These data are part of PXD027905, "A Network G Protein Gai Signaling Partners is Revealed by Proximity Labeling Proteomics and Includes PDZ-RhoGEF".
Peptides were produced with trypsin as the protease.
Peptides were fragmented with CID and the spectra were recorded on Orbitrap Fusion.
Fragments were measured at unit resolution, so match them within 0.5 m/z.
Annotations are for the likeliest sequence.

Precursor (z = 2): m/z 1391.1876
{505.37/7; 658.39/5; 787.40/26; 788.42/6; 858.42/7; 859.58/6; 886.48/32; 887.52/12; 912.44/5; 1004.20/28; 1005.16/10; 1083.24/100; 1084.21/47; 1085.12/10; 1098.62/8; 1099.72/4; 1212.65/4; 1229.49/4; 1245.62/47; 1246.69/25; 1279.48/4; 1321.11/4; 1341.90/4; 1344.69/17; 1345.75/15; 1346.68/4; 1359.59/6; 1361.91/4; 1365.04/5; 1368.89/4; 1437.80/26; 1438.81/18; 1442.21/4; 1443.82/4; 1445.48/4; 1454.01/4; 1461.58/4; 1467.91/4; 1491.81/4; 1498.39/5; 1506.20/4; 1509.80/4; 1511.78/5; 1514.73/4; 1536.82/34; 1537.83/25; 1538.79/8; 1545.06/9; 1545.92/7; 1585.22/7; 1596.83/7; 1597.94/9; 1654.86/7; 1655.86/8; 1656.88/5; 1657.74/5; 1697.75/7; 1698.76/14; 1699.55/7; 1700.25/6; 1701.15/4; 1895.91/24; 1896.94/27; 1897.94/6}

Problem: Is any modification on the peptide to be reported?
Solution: Yes. Modification entry: a TMT 6/10/11-plex tag on the N-terminus and a TMT 6/10/11-plex tag on K19.

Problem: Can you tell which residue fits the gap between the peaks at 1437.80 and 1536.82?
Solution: A residue mass of 99.07, that of valine (V), matches the observed gap of 99.02.

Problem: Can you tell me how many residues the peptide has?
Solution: The peptide has 19 residues.

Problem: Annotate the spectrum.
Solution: 505.37 y2 +EK(+229.16) | 912.44 y5 +YED | 1098.62 y6 +W | 1437.80 y9 +PEL | 1536.82 y10 +V | 1895.91 y13 +PFD | 658.39 b4 | 787.40 b5 +E | 886.48 b6 +V | 1245.62 b9 +PFD | 1344.69 b10 +V | 858.42 a6 | 1655.86 a13 | 788.42 b5 M+1 | 887.52 b6 M+1 | 1099.72 y6 M+1 | 1246.69 b9 M+1 | 1345.75 b10 M+1 | 1438.81 y9 M+1 | 1537.83 y10 M+1 | 1896.94 y13 M+1

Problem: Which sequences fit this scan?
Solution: (+229.16)-EGNQEVPFDVPELWYEDEK(+229.16), probability 99%

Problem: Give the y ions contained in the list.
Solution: y2, y5, y6, y9, y10 and y13.

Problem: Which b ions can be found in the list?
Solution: b4, b5, b6, b9 and b10.

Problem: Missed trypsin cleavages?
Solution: Missed sites: 0.